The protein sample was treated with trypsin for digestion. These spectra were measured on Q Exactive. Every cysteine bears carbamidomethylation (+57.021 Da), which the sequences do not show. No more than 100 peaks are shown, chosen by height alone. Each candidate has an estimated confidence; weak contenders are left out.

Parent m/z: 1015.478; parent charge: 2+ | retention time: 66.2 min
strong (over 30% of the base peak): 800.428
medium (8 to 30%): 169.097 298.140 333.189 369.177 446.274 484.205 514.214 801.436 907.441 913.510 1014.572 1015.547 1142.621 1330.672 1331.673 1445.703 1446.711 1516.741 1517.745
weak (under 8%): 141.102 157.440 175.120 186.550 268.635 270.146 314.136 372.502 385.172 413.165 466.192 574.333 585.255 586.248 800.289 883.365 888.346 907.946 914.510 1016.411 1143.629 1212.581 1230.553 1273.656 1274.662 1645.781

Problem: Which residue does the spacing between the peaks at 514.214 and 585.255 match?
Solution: The step is 71.041; alanine (A) has residue mass 71.037 and matches it.

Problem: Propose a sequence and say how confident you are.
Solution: TDPAEADGMQTLPEQLSAR
Conf.: high, 99%
Not ruled out: none

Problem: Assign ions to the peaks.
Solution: 175.120 is y1, 333.189 is y3, 446.274 is y4, 574.333 is y5, 800.428 is y7, 913.510 is y8, 1142.621 is y10, 1273.656 is y11, 1330.672 is y12, 1445.703 is y13, 1516.741 is y14, 1645.781 is y15, 907.441 is y17++, 314.136 is b3, 385.172 is b4, 514.214 is b5, 585.255 is b6, 888.346 is b9, 1230.553 is b12, 141.102 is PA-CO internal, 169.097 is PA internal, 298.140 is PAE internal, 369.177 is PAEA internal, 413.165 is DPAE internal, 484.205 is PAEAD internal, 801.436 is y7 isotope, 907.946 is y17++ isotope, 914.510 is y8 isotope, 1143.629 is y10 isotope, 1274.662 is y11 isotope, 1331.673 is y12 isotope, 1446.711 is y13 isotope, 1517.745 is y14 isotope